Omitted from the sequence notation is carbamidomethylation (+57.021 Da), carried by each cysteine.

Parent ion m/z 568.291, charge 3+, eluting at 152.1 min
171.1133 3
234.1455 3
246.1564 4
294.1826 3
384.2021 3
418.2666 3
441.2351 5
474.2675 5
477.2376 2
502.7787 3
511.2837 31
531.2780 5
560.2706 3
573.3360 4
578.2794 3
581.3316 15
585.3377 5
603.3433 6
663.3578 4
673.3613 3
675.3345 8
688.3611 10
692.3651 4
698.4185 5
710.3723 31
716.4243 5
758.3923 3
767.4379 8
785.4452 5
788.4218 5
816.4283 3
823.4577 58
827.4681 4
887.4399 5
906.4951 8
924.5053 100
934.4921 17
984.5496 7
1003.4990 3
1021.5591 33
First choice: VFHFINEQDVLDAR [highly likely]
Modifications: none | Elemental formula: C77H115N21O23 | Calculated mass: 1701.8475 Da | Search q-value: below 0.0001 | Organism: Toxoplasma gondii | Observed mass: 1701.851 Da | Residues the ladder does not order: V1-H3, I5-N6, L11-D12, A13-R14
Explained peaks:
246.1564 → y(2)+
474.2675 → y(4)+
573.3360 → y(5)+
688.3611 → y(6)+
816.4283 → y(7)+
384.2021 → b(3)+
531.2780 → b(4)+
758.3923 → b(6)+
887.4399 → b(7)+
578.2794 → y(10)-NH3++

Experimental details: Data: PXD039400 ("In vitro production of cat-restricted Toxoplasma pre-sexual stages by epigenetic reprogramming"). Species in the dataset: Homo sapiens and Toxoplasma gondii RH. Sample conditions: strain: RH AP2XII-1 mAID / AP2XI-2 mAID; material: infected human foreskin fibroblast cells; genotype: AP2XII-1 and AP2XI-2 conditional double knockdown (auxin-inducible degron); treatment: indole-3-acetic acid (AP2 depletion); time: 48 h; medium: DMEM with 10% fetal bovine serum. Enzymatic digestion was performed using trypsin. Mass spectrometer: Q Exactive HF.